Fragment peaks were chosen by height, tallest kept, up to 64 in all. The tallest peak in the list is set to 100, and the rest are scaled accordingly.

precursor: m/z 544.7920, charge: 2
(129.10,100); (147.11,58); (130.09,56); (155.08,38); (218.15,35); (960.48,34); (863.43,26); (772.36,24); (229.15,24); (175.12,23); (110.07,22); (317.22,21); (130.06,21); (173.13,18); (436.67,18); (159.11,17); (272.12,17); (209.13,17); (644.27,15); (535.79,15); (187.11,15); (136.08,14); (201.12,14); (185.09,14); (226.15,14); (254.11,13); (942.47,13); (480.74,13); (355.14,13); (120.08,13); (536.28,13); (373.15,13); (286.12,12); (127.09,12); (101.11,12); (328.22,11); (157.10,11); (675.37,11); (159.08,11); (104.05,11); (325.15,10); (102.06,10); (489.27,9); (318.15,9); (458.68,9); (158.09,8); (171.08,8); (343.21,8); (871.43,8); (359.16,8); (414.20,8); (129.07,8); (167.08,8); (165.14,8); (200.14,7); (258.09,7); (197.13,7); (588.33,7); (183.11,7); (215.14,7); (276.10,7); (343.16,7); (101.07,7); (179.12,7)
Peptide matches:
1. KPGMSVGDVAK [confident]
Theoretical neutral mass: 1087.5696 Da
Matched intensity: 57%
Backbone bonds with an ion: 8 of 10
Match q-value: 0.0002
Taxon: Brugia malayi
Residues the ladder does not order: G3-M4, G7-D8
Explained peaks: 101.11 (a1+); 104.05 (Imm-M); 129.10 (y1-H2O+); 130.09 (y1-NH3+); 147.11 (y1+); 200.14 (y2-H2O+); 201.12 (y2-NH3+); 209.13 (b2-NH3+); 218.15 (y2+); 226.15 (b2+); 258.09 (internal-GMS-H2O); 272.12 (internal-VGD); 276.10 (internal-GMS); 286.12 (internal-PGM); 317.22 (y3+); 318.15 (internal-MSV); 343.16 (internal-GDVA); 359.16 (internal-SVGD); 373.15 (internal-PGMS); 480.74 (y10++); 489.27 (y5+); 535.79 (p-H2O++); 536.28 (p-NH3++); 588.33 (y6+); 675.37 (y7+); 772.36 (b8+); 863.43 (y9+); 871.43 (b9+); 942.47 (b10+); 960.48 (y10+)

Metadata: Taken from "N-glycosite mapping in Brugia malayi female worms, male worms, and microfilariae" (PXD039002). Sampled organism(s): Brugia malayi. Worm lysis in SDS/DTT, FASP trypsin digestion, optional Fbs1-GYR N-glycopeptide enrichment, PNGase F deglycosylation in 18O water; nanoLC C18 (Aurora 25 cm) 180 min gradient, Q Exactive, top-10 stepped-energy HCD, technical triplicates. Experimental condition: material: microfilariae; time: microfilariae; treatment: PNGase F deglycosylation in 18O water; extract: total tryptic peptides (no enrichment). The proteins had been digested by trypsin. The measurements used Q Exactive as the mass spectrometer and HCD for fragmentation.